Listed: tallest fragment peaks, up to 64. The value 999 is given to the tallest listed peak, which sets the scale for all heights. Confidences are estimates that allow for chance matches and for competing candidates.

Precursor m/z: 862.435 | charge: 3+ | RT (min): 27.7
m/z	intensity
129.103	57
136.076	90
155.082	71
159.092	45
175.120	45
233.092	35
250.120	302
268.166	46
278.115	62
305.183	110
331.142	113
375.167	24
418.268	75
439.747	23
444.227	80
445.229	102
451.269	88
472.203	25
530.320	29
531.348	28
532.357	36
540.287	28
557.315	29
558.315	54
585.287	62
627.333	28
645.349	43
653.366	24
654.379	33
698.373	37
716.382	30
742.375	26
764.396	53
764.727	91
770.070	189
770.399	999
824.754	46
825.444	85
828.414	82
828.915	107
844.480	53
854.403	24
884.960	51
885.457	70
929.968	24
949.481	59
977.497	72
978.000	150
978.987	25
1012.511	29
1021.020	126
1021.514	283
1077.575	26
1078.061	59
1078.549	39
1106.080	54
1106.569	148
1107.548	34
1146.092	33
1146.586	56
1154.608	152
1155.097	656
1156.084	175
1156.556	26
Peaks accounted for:
175.120 y1
451.269 y3
439.747 y7++
828.414 y14++
884.960 y15++
977.497 y17++
1021.020 y18++
1106.080 y20++
1154.608 y21++
770.070 y21+++
278.115 b2
375.167 b3
854.403 b16++
1012.511 y18-NH3++
1146.092 y21-NH3++
250.120 a2
268.166 internal PGL
136.076 immonium Y
828.915 y14++ M+1
885.457 y15++ M+1
978.000 y17++ M+1
1021.514 y18++ M+1
1146.586 y21-NH3++ M+1
Likeliest peptide: NYPGLSGQISFNEKGDRVGDLYR
How sure: probable
PTMs: none
Cleavages seen: 9 of 22

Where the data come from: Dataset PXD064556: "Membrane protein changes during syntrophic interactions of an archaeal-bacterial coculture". Species listed for the study: Nitratidesulfovibrio vulgaris str. Hildenborough and Methanococcus maripaludis S2. The sample: material: whole cells; medium: CCMA medium, anaerobic, 37 °C; time: stationary phase. The proteins had been digested by trypsin. Mass spectrometer: Orbitrap Exploris 480. Fragmentation method: HCD.